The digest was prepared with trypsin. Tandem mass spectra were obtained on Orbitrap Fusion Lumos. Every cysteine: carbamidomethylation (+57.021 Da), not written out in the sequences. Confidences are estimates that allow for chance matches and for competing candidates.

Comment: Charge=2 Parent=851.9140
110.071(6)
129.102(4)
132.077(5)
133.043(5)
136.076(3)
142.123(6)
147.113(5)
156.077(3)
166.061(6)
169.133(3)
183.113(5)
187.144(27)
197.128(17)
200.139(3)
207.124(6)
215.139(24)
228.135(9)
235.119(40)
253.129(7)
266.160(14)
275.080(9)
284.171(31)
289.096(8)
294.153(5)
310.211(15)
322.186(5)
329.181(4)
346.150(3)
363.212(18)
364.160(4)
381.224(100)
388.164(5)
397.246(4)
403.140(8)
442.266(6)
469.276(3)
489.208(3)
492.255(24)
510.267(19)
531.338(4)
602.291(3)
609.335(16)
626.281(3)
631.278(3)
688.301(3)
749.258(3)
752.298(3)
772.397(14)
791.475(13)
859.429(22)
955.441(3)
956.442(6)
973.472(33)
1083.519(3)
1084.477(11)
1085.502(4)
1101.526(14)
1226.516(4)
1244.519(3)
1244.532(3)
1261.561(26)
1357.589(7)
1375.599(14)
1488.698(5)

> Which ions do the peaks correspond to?
147.113 = y_1 +K, 284.171 = y_2 +H, 381.224 = y_3 +P, 510.267 = y_4 +E, 609.335 = y_5 +V, 772.397 = y_6 +Y, 859.429 = y_7 +S, 973.472 = y_8 +N, 1101.526 = y_9 +Q, 1261.561 = y_10 +C, 631.278 = y_10++, 1375.599 = y_11 +N, 688.301 = y_11++, 1488.698 = y_12 +L, 215.139 = b_2 +LT, 442.266 = b_4 +LN, 602.291 = b_5 +C, 129.102 = y_1-H2O, 266.160 = y_2-H2O, 363.212 = y_3-H2O, 492.255 = y_4-H2O, 956.442 = y_8-NH3, 1083.519 = y_9-H2O, 1244.532 = y_10-NH3, 1357.589 = y_11-H2O, 197.128 = b_2-H2O, 310.211 = b_3-H2O, 187.144 = a_2, 200.139 = int LN-CO, 207.124 = int PH-CO, 228.135 = int LN, 235.119 = int PH, 275.080 = int NC, 289.096 = int CQ, 329.181 = int TLN, 346.150 = int EPH-H2O, 364.160 = int EPH, 388.164 = int LNC, 403.140 = int NCQ, 489.208 = int TLNC, 110.071 = imm H, 133.043 = imm C(cam), 136.076 = imm Y

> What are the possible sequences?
{"LTLNCQNSYVEPHK": "99%"}